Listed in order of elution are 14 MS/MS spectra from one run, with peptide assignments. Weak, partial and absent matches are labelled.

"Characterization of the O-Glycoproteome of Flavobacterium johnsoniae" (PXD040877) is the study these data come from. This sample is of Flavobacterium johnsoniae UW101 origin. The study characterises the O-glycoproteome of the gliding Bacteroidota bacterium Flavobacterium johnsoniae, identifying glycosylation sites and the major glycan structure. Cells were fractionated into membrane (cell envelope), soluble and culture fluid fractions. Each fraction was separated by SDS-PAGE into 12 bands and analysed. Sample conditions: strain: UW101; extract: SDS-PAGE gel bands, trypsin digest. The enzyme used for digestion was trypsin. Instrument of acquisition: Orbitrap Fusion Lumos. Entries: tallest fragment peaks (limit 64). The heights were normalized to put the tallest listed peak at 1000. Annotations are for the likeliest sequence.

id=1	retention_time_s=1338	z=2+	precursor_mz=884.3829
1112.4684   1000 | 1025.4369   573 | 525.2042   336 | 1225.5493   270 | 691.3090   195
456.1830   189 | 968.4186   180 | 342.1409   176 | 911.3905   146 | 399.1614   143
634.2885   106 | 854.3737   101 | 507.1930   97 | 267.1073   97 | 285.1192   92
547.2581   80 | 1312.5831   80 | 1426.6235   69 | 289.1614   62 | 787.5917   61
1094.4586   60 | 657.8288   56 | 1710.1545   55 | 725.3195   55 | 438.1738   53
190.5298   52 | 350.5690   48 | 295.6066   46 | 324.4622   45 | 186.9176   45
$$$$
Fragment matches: y(3) +GGR 289.1614; y(7) 547.2581; y(8) +S 634.2885; y(9) +G 691.3090; y(10) +Y 854.3737; y(11) +G 911.3905; y(12) +G 968.4186; y(13) +G 1025.4369; y(14) +S 1112.4684; y(15) +I 1225.5493; y(16) +S 1312.5831; y(18) +GG 1426.6235; b(4) 285.1192; b(5) +G 342.1409; b(6) +G 399.1614; b(7) +G 456.1830; y(14)-H2O 1094.4586; b(4)-H2O 267.1073; b(7)-H2O 438.1738; b(8)-H2O 525.2042; b(10)-H2O 725.3195
Candidate: [Delta:H(2)C(2)]-GGSGGGGSISGGGYGSGGGSGGR, fairly high
Mods: an acetaldehyde adduct on the N-terminus
Monoisotopic mass: 1766.7568 Da
Source protein: Keratin, type II cytoskeletal 2 epidermal (KRT2, P35908)
Location: 550-572

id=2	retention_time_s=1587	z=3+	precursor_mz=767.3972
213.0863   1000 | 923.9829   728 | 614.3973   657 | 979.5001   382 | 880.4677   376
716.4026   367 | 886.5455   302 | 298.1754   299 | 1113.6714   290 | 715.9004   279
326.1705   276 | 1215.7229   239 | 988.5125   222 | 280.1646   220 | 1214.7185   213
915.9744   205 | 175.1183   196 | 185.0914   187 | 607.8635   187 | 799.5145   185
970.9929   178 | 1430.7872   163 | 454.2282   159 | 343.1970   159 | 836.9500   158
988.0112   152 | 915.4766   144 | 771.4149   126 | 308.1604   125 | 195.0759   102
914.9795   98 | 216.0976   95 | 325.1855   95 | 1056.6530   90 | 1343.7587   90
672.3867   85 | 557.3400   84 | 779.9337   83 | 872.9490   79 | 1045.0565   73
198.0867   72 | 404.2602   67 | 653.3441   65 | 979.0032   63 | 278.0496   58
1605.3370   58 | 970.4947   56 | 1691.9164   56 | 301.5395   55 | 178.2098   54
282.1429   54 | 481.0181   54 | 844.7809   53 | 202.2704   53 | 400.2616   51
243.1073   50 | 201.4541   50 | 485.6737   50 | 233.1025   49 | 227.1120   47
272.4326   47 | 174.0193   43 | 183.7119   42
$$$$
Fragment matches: y(1) +R 175.1183; y(3) +TK 404.2602; y(5) +PL 614.3973; y(7) +GK 799.5145; y(7)++ 400.2616; y(8) +S 886.5455; y(10) +GL 1056.6530; y(11) +G 1113.6714; y(11)++ 557.3400; y(12) +T 1214.7185; y(12)++ 607.8635; y(13) +E 1343.7587; y(13)++ 672.3867; y(14) +S 1430.7872; y(14)++ 715.9004; y(15)++ +Q 779.9337; y(16)++ +N 836.9500; y(17)++ +S 880.4677; y(18)++ +S 923.9829; y(19)++ +Q 988.0112; b(2) +[Delta:H(2)C(2)]-EG 213.0863; b(3) +L 326.1705; b(4) +Q 454.2282; y(15)-NH3++ 771.4149; y(18)-H2O++ 914.9795; y(18)-NH3++ 915.4766; y(19)-H2O++ 979.0032; y(19)-NH3++ 979.5001; b(2)-H2O 195.0759; b(3)-H2O 308.1604; a(2) 185.0914; a(3) 298.1754; int. QS-H2O 198.0867; int. QS 216.0976; int. NQ 243.1073; y(14)++ 13C 716.4026; y(18)-NH3++ 13C 915.9744; y(19)++ 13C 988.5125; y(12) 13C 1215.7229
Candidate: [Delta:H(2)C(2)]-EGLQSSNQSETGGLSGKPLTKR, fairly high
Mods: an acetaldehyde adduct on the N-terminus
Monoisotopic mass: 2299.1768 Da
Source protein: Dihydroorotate dehydrogenase (quinone) (pyrD, A5FHT2)
Location: 257-278

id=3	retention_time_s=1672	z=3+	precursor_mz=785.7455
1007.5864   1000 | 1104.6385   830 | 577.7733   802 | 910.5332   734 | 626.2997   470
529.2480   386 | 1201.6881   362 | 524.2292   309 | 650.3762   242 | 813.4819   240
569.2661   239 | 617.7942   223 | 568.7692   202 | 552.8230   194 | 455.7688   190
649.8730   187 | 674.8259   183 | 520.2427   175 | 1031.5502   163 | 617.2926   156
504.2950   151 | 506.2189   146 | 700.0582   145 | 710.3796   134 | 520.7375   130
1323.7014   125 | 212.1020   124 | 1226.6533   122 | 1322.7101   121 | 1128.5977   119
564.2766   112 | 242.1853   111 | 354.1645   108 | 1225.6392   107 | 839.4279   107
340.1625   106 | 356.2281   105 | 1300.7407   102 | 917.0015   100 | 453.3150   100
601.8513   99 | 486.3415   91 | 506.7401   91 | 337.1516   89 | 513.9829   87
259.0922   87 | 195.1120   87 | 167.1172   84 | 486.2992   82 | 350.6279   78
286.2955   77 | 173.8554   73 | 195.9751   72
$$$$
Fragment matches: no assignments
Candidate: unidentified

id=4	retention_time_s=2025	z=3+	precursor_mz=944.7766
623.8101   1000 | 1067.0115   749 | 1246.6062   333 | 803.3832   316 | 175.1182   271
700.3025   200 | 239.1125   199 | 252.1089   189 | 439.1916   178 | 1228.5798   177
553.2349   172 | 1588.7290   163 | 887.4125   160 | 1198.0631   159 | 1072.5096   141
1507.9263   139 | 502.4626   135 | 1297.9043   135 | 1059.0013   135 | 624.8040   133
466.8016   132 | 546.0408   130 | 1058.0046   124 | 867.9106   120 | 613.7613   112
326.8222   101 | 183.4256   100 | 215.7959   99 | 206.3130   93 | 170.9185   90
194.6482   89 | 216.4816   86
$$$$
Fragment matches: y(1) +R 175.1182; y(13) 1246.6062; y(13)++ 623.8101; y(16)++ +PFN[Deamidated] 803.3832; y(17)++ +E 867.9106; y(21)++ 1067.0115; b(4) 439.1916; b(5) +N 553.2349; b(6) +F 700.3025; y(16)-NH3 1588.7290; y(21)-H2O++ 1058.0046; int. TH 239.1125; int. HN 252.1089
Candidate: AETHNFPTTVEPFN[Deamidated]GAATGSGGEIRDR, fairly high
Mods: deamidation on N14
Monoisotopic mass: 2831.3111 Da
Source protein: Phosphoribosylformylglycinamidine synthase (purL, A5FAQ1)
Location: 246-272

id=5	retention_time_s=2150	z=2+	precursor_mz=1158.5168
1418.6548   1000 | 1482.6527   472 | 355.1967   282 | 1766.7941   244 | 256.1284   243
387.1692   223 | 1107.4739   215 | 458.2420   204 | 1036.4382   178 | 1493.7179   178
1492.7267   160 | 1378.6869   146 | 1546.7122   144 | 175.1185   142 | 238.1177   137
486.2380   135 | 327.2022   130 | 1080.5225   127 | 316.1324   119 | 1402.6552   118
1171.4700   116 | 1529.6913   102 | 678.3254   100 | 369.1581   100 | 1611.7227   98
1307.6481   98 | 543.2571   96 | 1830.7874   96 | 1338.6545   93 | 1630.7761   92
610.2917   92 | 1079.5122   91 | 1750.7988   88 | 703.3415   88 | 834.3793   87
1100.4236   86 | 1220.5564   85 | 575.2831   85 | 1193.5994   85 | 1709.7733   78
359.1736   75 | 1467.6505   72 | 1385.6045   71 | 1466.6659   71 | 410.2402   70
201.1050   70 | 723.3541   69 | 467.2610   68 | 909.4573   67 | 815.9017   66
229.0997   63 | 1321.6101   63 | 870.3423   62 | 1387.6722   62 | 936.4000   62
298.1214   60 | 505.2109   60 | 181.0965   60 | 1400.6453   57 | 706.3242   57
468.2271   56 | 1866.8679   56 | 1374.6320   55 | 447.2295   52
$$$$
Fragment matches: y(1) +R 175.1185; y(7) 870.3423; y(9) +TE 1100.4236; y(10) +A 1171.4700; y(12) +TL 1385.6045; y(13) +P 1482.6527; y(16) +GYQ 1830.7874; b(2) +MP 229.0997; b(3) +S 316.1324; b(4) +A 387.1692; b(5) +V 486.2380; b(6) +G 543.2571; b(7) +Y 706.3242; b(8) +Q 834.3793; y(9)-CH4SO 1036.4382; y(10)-CH4SO 1107.4739; y(11)-CH4SO 1220.5564; y(12)-CH4SO 1321.6101; y(13)-CH4SO 1418.6548; y(14)-CH4SO 1546.7122; y(15)-CH4SO 1709.7733; y(16)-CH4SO 1766.7941; b(3)-H2O 298.1214; b(4)-H2O 369.1581; b(5)-H2O 468.2271; a(2) 201.1050; a(4) 359.1736; a(5) 458.2420; a(7) 678.3254; int. PSA-H2O 238.1177; int. PSA 256.1284; int. PSAV 355.1967; int. PSAVGY 575.2831
Candidate: MPSAVGYQPTLATEM[Oxidation]GAM[Dioxidation]QER, medium

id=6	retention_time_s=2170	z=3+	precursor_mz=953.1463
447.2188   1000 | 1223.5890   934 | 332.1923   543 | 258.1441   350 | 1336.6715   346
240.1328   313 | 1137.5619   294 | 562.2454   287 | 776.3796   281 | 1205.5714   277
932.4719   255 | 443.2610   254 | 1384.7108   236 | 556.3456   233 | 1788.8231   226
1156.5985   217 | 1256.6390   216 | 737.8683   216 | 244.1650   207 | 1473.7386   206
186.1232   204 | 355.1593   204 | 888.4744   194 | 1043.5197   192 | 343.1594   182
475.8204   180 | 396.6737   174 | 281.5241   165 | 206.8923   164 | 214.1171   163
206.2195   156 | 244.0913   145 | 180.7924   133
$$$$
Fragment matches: y(3) +GQK 332.1923; y(4) +N[Deamidated] 447.2188; y(5) +D 562.2454; y(7) +TL 776.3796; y(9) +GV 932.4719; y(12) +GAY 1223.5890; y(13) +I 1336.6715; y(14) +H 1473.7386; y(23)++ 1137.5619; b(2) +KE 258.1441; b(13) 1256.6390; b(14) +Q 1384.7108; y(12)-H2O 1205.5714; b(2)-H2O 240.1328; b(3)-NH3 355.1593; int. NV-CO 186.1232; int. NV 214.1171; int. EN 244.0913; int. ENV 343.1594
Candidate: KENVIAGESGGITQHIGAYGVTLDN[Deamidated]GQK, fairly high
Mods: deamidation on N25
Monoisotopic mass: 2856.4254 Da
Source protein: Translation initiation factor IF-2 (infB, A5FJF9)
Location: 478-505

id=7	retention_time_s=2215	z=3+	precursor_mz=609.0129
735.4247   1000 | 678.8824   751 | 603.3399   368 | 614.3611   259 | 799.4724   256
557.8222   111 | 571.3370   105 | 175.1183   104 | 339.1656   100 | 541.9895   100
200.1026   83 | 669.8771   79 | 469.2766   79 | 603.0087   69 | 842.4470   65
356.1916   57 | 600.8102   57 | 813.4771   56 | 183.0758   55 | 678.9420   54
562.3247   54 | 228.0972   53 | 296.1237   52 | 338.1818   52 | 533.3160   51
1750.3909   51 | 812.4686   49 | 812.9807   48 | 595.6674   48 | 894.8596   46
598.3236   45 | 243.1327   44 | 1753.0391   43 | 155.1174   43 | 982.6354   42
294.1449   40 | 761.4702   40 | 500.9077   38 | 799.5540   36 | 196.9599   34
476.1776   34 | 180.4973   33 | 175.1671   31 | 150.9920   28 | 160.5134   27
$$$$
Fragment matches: y(1) +R 175.1183; y(9)++ 557.8222; y(10)++ +I 614.3611; y(11)++ +E 678.8824; y(12)++ +I 735.4247; y(13)++ +K 799.4724; y(13)+++ 533.3160; y(14)+++ +S 562.3247; b(2) +[Delta:H(2)C(2)]-NS 228.0972; b(3) +K 356.1916; b(4) +I 469.2766; b(5) +E 598.3236; y(11)-H2O++ 669.8771; b(3)-H2O 338.1818; b(3)-NH3 339.1656; a(2) 200.1026; parent-H2O+++ 603.0087; parent-NH3+++ 603.3399; int. IE 243.1327
Candidate: [Delta:H(2)C(2)]-NSKIEISELNRVIQR, very low

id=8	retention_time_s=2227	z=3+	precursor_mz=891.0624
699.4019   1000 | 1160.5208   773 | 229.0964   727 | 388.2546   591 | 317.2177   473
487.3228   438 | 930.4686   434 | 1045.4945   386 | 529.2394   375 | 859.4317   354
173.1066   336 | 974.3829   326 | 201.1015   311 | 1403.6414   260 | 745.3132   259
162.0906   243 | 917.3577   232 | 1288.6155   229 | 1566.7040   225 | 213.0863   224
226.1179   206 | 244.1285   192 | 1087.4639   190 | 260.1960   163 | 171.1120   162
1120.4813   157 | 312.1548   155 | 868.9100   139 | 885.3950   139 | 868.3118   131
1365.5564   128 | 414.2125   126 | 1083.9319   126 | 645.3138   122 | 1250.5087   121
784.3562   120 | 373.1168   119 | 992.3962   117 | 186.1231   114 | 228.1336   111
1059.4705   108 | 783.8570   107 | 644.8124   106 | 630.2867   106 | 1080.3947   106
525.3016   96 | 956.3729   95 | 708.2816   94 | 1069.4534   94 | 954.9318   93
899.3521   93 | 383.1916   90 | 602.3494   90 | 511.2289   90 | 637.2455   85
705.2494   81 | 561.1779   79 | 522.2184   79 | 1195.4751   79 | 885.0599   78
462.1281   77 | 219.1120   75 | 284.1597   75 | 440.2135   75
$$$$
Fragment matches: y(2) +LK 260.1960; y(3) +G 317.2177; y(4) +A 388.2546; y(5) +V 487.3228; y(6) +D 602.3494; y(7) +P 699.4019; y(8) +C[Carbamidomethyl] 859.4317; y(9) +A 930.4686; y(10) +D 1045.4945; y(11) +D 1160.5208; y(12) +K 1288.6155; y(12)++ 644.8124; y(13) +D 1403.6414; y(14) +Y 1566.7040; y(14)++ 783.8570; y(16)++ +GI 868.9100; y(18)++ +GD 954.9318; y(21)++ +DTD 1120.4813; b(10) 992.3962; b(2)-H2O 229.0964; b(4)-H2O 414.2125; b(5)-H2O 529.2394; b(6)-H2O 630.2867; b(7)-H2O 745.3132; b(9)-H2O 917.3577; b(10)-H2O 974.3829; b(11)-H2O 1087.4639; b(13)-H2O 1365.5564; b(20)-H2O++ 1083.9319; a(1) 162.0906; a(2) 219.1120; parent-H2O+++ 885.0599; parent-NH3+++ 885.3950; int. GI 171.1120; int. GK 186.1231; int. PD 213.0863; int. VAG 228.1336; int. KD 244.1285; int. PDV 312.1548; int. C[Carbamidomethyl]PD 373.1168; int. PDVA 383.1916; int. PDVAG 440.2135; int. DDAC[Carbamidomethyl] 462.1281; int. YDKD 522.2184; y(12)++ 13C 645.3138; y(14)++ 13C 784.3562
Candidate: [Acetyl]-FGGKDTDGDGIYDKDDAC[Carbamidomethyl]PDVAGLK, fairly high
Mods: acetylation on the N-terminus and carbamidomethylation on C18
Monoisotopic mass: 2670.1755 Da
Source protein: OmpA/MotB domain protein (Fjoh_0697, A5FM39)
Location: 216-240

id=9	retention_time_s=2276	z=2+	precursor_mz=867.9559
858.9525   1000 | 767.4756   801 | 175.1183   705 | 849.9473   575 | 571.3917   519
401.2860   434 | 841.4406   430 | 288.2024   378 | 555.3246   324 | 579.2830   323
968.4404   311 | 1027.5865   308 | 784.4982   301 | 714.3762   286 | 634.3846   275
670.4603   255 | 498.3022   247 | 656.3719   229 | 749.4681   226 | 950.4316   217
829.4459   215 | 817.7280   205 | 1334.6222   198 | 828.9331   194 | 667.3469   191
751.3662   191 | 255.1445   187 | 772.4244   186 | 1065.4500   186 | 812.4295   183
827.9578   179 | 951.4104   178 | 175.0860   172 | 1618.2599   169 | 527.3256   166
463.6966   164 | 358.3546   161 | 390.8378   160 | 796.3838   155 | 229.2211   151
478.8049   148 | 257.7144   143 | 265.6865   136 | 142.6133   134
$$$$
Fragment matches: y(1) +R 175.1183; y(2) +L 288.2024; y(3) +L 401.2860; y(5) +GL 571.3917; y(6) +V 670.4603; y(7) +N 784.4982; y(10) +AGD 1027.5865; b(4) 498.3022; b(5) +G 555.3246; b(9) 951.4104; b(10) +N 1065.4500; b(13) +VGL 1334.6222; y(7)-NH3 767.4756; a(5) 527.3256; parent-H2O++ 858.9525
Candidate: ILDRGEAGDNVGLLLR, carrying an aluminium ion in place of three protons (+23.958 Da) at an undetermined site, fairly high
Source protein: Elongation factor Tu (tuf, A5FIJ9)
Location: 266-281

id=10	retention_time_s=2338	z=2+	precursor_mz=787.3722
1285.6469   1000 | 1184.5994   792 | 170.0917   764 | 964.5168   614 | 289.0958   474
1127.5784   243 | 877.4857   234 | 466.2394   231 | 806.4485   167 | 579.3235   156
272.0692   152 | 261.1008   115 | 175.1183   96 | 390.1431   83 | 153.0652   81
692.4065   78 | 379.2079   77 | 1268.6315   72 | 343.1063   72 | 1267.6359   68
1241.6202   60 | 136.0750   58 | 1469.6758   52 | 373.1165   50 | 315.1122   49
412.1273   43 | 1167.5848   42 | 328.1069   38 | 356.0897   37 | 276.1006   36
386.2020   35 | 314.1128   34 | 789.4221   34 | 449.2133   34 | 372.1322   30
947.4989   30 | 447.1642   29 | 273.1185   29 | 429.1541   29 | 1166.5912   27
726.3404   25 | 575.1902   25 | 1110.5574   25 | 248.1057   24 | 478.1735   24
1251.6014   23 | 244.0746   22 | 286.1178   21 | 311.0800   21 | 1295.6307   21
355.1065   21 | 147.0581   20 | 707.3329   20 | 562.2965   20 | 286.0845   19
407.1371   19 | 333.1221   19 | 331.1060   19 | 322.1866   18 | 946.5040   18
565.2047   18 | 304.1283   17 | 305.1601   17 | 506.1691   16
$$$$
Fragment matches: y(1) +R 175.1183; y(2) +F 322.1866; y(3) +G 379.2079; y(4) +S 466.2394; y(5) +I 579.3235; y(6) +L 692.4065; y(7) +N 806.4485; y(8) +A 877.4857; y(9) +S 964.5168; y(10) +Y 1127.5784; y(11) +G 1184.5994; y(12) +T 1285.6469; b(2) +[Carbamyl]-NM 289.0958; b(3) +T 390.1431; b(4) +G 447.1642; y(2)-NH3 305.1601; y(4)-NH3 449.2133; y(5)-NH3 562.2965; y(7)-NH3 789.4221; y(9)-H2O 946.5040; y(9)-NH3 947.4989; y(10)-NH3 1110.5574; y(11)-H2O 1166.5912; y(11)-NH3 1167.5848; y(12)-H2O 1267.6359; y(12)-NH3 1268.6315; b(2)-NH3 272.0692; b(3)-H2O 372.1322; b(3)-NH3 373.1165; b(4)-H2O 429.1541; a(2) 261.1008; int. SAN 273.1185; int. SANL 386.2020; immonium Y 136.0750
Candidate: [Carbamyl]-NMTGYSANLISGFR, low

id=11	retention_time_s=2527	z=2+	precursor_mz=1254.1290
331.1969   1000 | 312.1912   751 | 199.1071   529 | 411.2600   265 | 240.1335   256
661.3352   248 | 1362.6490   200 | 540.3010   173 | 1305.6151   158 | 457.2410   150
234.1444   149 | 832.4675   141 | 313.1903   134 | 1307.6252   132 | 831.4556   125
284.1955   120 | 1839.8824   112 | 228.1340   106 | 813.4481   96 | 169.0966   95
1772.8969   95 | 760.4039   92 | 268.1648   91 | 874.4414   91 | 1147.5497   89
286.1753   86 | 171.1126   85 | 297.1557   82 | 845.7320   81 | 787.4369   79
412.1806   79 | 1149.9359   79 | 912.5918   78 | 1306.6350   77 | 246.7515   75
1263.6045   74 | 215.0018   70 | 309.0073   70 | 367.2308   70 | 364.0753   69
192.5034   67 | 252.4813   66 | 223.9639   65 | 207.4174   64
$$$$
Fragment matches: y(2) +SK 234.1444; y(3) +P 331.1969; y(6) +GC[Carbamidomethyl]I 661.3352; y(7) +V 760.4039; y(8) +N 874.4414; y(10) +C[Carbamidomethyl]L 1147.5497; y(12) +GT 1305.6151; y(13) +G 1362.6490; y(17) 1839.8824; b(2) +[Delta:H(2)C(2)]-TA 199.1071; b(3) +I 312.1912; b(4) +V 411.2600; b(5) +E 540.3010; b(7) +KY 831.4556; y(3)-H2O 313.1903; b(7)-H2O 813.4481; a(2) 171.1126; a(3) 284.1955; int. LN 228.1340
Candidate: [Delta:H(2)C(2)]-TAIVEKYNSLGGTC[Carbamidomethyl]LNVGC[Carbamidomethyl]IPSK, fairly high
Mods: an acetaldehyde adduct on the N-terminus, carbamidomethylation on C14 and carbamidomethylation on C19
Monoisotopic mass: 2506.2560 Da
Source protein: Dihydrolipoyl dehydrogenase (Fjoh_2133, A5FI10)
Location: 29-51

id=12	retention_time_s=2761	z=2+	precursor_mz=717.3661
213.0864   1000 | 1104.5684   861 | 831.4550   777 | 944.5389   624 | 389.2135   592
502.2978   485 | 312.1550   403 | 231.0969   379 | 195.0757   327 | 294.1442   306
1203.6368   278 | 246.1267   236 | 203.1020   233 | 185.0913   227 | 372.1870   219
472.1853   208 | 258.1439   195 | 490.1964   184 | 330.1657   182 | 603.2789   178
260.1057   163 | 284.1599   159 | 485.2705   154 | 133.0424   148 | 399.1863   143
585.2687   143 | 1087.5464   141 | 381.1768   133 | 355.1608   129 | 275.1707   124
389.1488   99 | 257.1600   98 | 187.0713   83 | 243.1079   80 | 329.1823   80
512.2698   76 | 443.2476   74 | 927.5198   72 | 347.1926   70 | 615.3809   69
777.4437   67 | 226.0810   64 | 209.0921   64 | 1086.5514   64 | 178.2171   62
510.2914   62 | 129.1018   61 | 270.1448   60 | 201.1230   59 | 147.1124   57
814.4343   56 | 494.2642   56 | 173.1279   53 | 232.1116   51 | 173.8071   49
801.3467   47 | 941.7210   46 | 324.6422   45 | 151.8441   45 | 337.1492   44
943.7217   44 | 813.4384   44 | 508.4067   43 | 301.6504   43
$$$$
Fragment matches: y(1) +K 147.1124; y(2) +Q 275.1707; y(3) +N 389.2135; y(4) +L 502.2978; y(5) +I 615.3809; y(7) +DT 831.4550; y(8) +I 944.5389; y(9) +C[Carbamidomethyl] 1104.5684; y(10) +V 1203.6368; b(2) +[Acetyl]-ST 231.0969; b(3) +V 330.1657; b(4) +C[Carbamidomethyl] 490.1964; b(5) +I 603.2789; y(1)-H2O 129.1018; y(2)-H2O 257.1600; y(2)-NH3 258.1439; y(3)-NH3 372.1870; y(4)-NH3 485.2705; y(7)-H2O 813.4384; y(7)-NH3 814.4343; y(8)-NH3 927.5198; y(9)-H2O 1086.5514; y(9)-NH3 1087.5464; b(2)-H2O 213.0864; b(3)-H2O 312.1550; b(4)-H2O 472.1853; b(5)-H2O 585.2687; b(7)-H2O 801.3467; a(2) 203.1020; int. TV-CO 173.1279; int. TV 201.1230; int. VC[Carbamidomethyl]-CO 232.1116; int. NQ 243.1079; int. VC[Carbamidomethyl] 260.1057; int. C[Carbamidomethyl]ID 389.1488; int. IDTI 443.2476; immonium C(cam) 133.0424
Candidate: [Acetyl]-STVC[Carbamidomethyl]IDTILNQK, fairly high
Mods: acetylation on the N-terminus and carbamidomethylation on C4
Monoisotopic mass: 1432.7232 Da
Source protein: ATP synthase subunit alpha (atpA, A5FL34)
Location: 178-189

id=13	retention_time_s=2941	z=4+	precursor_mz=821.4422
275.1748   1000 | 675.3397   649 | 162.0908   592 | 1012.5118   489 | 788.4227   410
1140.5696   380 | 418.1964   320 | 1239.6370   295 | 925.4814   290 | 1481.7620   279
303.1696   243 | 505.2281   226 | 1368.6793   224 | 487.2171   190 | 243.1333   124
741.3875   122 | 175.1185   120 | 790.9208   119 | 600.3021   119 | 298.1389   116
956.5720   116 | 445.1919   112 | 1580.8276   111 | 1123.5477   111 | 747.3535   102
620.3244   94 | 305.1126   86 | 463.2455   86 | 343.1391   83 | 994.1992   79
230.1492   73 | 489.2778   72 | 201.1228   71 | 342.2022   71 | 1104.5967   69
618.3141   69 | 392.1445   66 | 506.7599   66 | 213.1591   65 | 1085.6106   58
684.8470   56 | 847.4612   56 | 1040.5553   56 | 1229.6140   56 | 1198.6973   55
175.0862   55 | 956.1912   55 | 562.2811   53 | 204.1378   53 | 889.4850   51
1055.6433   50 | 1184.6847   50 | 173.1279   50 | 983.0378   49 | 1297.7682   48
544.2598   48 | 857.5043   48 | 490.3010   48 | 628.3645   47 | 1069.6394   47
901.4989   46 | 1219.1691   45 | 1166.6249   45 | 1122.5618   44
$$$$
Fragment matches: y(1) +R 175.1185; y(4) +NTV 489.2778; y(6) +GE 675.3397; y(7) +I 788.4227; y(8) +H 925.4814; y(8)++ 463.2455; y(9) +S 1012.5118; y(9)++ 506.7599; y(10) +Q 1140.5696; y(11) +V 1239.6370; y(11)++ 620.3244; y(12) +E 1368.6793; y(12)++ 684.8470; y(13) +L 1481.7620; y(13)++ 741.3875; y(14) +V 1580.8276; y(14)++ 790.9208; y(15)++ +L 847.4612; y(18)++ +GTL 983.0378; y(19)++ +D 1040.5553; y(20)++ +K 1104.5967; y(22)++ +TK 1219.1691; y(27)+++ 994.1992; b(2) +[Delta:H(2)C(2)]-IY 303.1696; b(3) +D 418.1964; b(4) +S 505.2281; b(5) +L 618.3141; b(6) +E 747.3535; b(16)++ 901.4989; y(10)-H2O 1122.5618; y(10)-NH3 1123.5477; y(10)-NH3++ 562.2811; b(4)-H2O 487.2171; b(5)-H2O 600.3021; a(2) 275.1748; int. SL-CO 173.1279; int. SL 201.1228; int. LV 213.1591; int. TK 230.1492; int. LE 243.1333; int. LEV 342.2022; int. DSLE 445.1919
Candidate: [Delta:H(2)C(2)]-IYDSLEVTKKDGTLLVLEVQSHIGENTVR, fairly high
Mods: an acetaldehyde adduct on the N-terminus
Monoisotopic mass: 3281.7507 Da
Source protein: ATP synthase subunit beta (atpD, A5FLS1)
Location: 30-58

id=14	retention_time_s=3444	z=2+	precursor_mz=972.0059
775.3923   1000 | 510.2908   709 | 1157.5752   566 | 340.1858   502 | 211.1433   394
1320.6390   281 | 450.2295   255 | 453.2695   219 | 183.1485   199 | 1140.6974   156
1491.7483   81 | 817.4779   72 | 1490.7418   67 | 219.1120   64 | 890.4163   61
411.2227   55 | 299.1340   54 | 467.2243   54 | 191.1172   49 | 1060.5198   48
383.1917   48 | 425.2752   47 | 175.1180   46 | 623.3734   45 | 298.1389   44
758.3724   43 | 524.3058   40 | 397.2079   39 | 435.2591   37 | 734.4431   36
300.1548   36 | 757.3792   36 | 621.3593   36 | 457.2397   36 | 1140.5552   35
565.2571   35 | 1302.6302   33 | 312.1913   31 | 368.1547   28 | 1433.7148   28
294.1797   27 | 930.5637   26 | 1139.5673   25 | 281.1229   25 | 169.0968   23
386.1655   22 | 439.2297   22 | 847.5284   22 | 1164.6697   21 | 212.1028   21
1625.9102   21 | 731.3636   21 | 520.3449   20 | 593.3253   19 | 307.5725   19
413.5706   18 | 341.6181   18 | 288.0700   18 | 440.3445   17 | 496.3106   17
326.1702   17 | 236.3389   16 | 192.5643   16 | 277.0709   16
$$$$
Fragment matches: y(1) +R 175.1180; y(4) +STS 450.2295; y(5) +D 565.2571; y(7) +PL 775.3923; y(8) +D 890.4163; y(10) +AV 1060.5198; y(11) +P 1157.5752; y(12) +Y 1320.6390; y(13) +I 1433.7148; y(14) +G 1490.7418; b(2) +[Delta:H(2)C(2)]-IA 211.1433; b(3) +E 340.1858; b(4) +L 453.2695; b(5) +G 510.2908; b(6) +I 623.3734; y(7)-H2O 757.3792; y(7)-NH3 758.3724; y(11)-H2O 1139.5673; y(11)-NH3 1140.5552; y(12)-H2O 1302.6302; b(4)-H2O 435.2591; a(2) 183.1485; a(3) 312.1913; a(4) 425.2752; int. PA 169.0968; int. ELG 300.1548; int. DPL 326.1702; int. PAVD 383.1917; int. PAVDPL 593.3253; y(14) 13C 1491.7483
Candidate: [Delta:H(2)C(2)]-IAELGIYPAVDPLDSTSR, fairly high
Mods: an acetaldehyde adduct on the N-terminus
Monoisotopic mass: 1942.0048 Da
Source protein: ATP synthase subunit beta (atpD, A5FLS1)
Location: 365-382